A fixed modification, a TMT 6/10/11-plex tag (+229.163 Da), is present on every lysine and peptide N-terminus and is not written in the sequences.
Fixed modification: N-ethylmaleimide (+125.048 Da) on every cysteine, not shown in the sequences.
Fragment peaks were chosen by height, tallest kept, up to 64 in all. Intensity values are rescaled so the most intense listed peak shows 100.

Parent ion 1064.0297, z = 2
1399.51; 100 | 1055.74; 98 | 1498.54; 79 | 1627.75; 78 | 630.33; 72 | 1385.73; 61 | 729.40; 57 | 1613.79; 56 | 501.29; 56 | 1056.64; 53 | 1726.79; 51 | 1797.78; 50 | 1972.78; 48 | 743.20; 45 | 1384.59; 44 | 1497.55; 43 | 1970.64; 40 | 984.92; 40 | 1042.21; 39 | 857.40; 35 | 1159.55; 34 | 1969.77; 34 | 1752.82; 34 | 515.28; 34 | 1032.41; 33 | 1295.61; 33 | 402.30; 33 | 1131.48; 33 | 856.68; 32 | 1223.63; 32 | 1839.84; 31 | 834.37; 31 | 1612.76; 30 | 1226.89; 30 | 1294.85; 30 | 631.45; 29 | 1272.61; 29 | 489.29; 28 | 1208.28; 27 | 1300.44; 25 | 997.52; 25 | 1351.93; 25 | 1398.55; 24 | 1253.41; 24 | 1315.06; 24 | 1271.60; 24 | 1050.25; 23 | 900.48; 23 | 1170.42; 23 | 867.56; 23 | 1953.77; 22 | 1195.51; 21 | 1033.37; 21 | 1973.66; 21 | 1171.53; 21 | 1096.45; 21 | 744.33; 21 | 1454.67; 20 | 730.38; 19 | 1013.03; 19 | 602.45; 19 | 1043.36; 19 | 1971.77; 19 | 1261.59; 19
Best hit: TAVEVCNSILCPENR
P(correct): 0.99
Formula: C87[13C]4H148N23[15N]O30S2; Monoisotopic mass: 2126.0339 Da; Source protein: Transcription elongation factor, mitochondrial (Tefm, Q5SSK3); Neutral mass: 2126.045 Da; Stretches of unproven order: T1-A2, N7-I9, P12-R15
Interpreted peaks: {"630.33": "b4", "729.40": "b5", "501.29": "b3", "743.20": "y5", "1384.59": "b10", "1497.55": "y11", "515.28": "y4", "402.30": "b2", "1612.76": "b11", "631.45": "b4 isotope", "1398.55": "y10", "1253.41": "b9-18", "1271.60": "b9", "1170.42": "y9", "1171.53": "y9 isotope", "744.33": "y5 isotope", "730.38": "b5 isotope", "602.45": "a4"}

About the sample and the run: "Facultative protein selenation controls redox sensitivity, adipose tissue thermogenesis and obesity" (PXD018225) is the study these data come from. The biological source of the sample is Mus musculus. Proteins were proteolysed with trypsin. Instrument: LTQ Orbitrap Velos; fragmentation: CID. Fragments were measured at unit resolution, so match them within 0.5 m/z.